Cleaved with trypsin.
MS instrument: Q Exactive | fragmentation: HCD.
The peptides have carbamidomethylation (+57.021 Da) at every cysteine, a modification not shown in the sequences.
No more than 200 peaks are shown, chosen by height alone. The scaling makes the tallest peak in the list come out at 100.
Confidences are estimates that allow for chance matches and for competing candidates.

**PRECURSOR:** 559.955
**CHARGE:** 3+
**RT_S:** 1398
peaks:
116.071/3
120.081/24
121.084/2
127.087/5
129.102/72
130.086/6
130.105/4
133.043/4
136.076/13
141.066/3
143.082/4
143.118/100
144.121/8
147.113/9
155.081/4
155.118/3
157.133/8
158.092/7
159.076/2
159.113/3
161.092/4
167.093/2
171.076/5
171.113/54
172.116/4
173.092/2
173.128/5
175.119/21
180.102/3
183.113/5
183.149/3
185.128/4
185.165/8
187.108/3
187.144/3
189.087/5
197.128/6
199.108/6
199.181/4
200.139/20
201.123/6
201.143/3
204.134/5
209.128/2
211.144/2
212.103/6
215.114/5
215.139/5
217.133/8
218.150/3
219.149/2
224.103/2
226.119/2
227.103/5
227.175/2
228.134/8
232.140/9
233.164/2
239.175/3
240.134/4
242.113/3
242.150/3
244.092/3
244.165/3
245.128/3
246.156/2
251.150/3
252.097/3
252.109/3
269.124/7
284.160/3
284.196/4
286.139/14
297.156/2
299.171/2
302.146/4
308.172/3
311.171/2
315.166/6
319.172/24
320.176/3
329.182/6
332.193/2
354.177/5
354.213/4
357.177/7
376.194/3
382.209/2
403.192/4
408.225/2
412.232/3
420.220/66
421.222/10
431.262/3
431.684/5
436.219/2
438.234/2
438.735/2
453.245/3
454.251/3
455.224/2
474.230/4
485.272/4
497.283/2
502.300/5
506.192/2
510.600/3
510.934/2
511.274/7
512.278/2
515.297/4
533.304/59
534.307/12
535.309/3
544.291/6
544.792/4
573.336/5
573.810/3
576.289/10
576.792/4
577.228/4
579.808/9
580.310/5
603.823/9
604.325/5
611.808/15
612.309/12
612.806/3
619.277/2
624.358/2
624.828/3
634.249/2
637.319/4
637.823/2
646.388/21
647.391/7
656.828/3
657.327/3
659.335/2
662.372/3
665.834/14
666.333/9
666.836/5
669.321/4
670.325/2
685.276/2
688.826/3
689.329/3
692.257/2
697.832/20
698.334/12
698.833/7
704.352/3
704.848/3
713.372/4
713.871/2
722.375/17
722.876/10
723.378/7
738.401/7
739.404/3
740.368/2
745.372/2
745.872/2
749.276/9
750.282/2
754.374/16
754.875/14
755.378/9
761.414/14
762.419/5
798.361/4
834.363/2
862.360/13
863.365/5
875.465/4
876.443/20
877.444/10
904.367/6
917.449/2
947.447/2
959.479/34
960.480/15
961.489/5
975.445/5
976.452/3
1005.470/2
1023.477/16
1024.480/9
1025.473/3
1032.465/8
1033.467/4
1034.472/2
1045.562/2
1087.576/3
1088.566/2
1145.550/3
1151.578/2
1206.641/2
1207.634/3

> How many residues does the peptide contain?
Its length is 16 residues.

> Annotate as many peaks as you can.
175.119 [y1+], 232.140 [y2+], 319.172 [y3+], 420.220 [y4+], 533.304 [y5+], 646.388 [y6+], 761.414 [y7+], 876.443 [y8+], 1023.477 [y9+], 1151.578 [y10+], 576.289 [y10++], 611.808 [y11++], 669.321 [y12++], 697.832 [y13++], 754.374 [y14++], 171.113 [b2+], 284.196 [b3+], 1032.465 [b10+], 1145.550 [b11+], 158.092 [y1-NH3+], 215.114 [y2-NH3+], 302.146 [y3-NH3+], 403.192 [y4-NH3+], 515.297 [y5-H2O+], 959.479 [y9-CH4SO+], 1005.470 [y9-H2O+], 1087.576 [y10-CH4SO+], 544.291 [y10-CH4SO++], 579.808 [y11-CH4SO++], 637.319 [y12-CH4SO++], 665.834 [y13-CH4SO++], 688.826 [y13-H2O++], 722.375 [y14-CH4SO++], 745.372 [y14-H2O++], 438.234 [b5-H2O+], 143.118 [a2+], 161.092 [int. TS-CO], 171.076 [int. TS-H2O], 187.144 [int. LT-CO], 189.087 [int. TS], 197.128 [int. LT-H2O], 199.181 [int. IL-CO], 200.139 [int. AK], 215.139 [int. LT], 227.175 [int. IL], 244.092 [int. GDA], 286.139 [int. IGD], 315.166 [int. DAK], 357.177 [int. IGDA], 506.192 [int. KM[Oxidation]DD], 144.121 [a2+ isotope], 172.116 [b2+ isotope], 201.143 [int. AK isotope], 320.176 [y3+ isotope], 421.222 [y4+ isotope], 534.307 [y5+ isotope], 535.309 [y5+ 2nd isotope], 544.792 [y10-CH4SO++ isotope], 576.792 [y10++ isotope], 580.310 [y11-CH4SO++ isotope], 612.309 [y11++ isotope], 612.806 [y11++ 2nd isotope], 637.823 [y12-CH4SO++ isotope], 647.391 [y6+ isotope], 666.333 [y13-CH4SO++ isotope], 666.836 [y13-CH4SO++ 2nd isotope], 689.329 [y13-H2O++ isotope], 698.334 [y13++ isotope], 698.833 [y13++ 2nd isotope], 722.876 [y14-CH4SO++ isotope], 723.378 [y14-CH4SO++ 2nd isotope], 745.872 [y14-H2O++ isotope], 754.875 [y14++ isotope], 755.378 [y14++ 2nd isotope], 762.419 [y7+ isotope], 877.444 [y8+ isotope], 960.480 [y9-CH4SO+ isotope], 961.489 [y9-CH4SO+ 2nd isotope], 1024.480 [y9+ isotope], 1033.467 [b10+ isotope], 1034.472 [b10+ 2nd isotope]

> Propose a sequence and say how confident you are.
AVIGDAKM[Oxidation]DDILTSGR
Confidence: secure
Could also be: nothing close
Probable second peptide in the scan: GPNIAISTACTTGLHNIGHAAR, charge 4, m/z 558.79; its peaks: 155.081 [b2+], 246.156 [y2+], 269.124 [b3+], 382.209 [b4+], 453.245 [b5+], 454.251 [y4+], 511.274 [y5+], 624.358 [y6+], 738.401 [y7+], 875.465 [y8+], 1045.562 [y10+]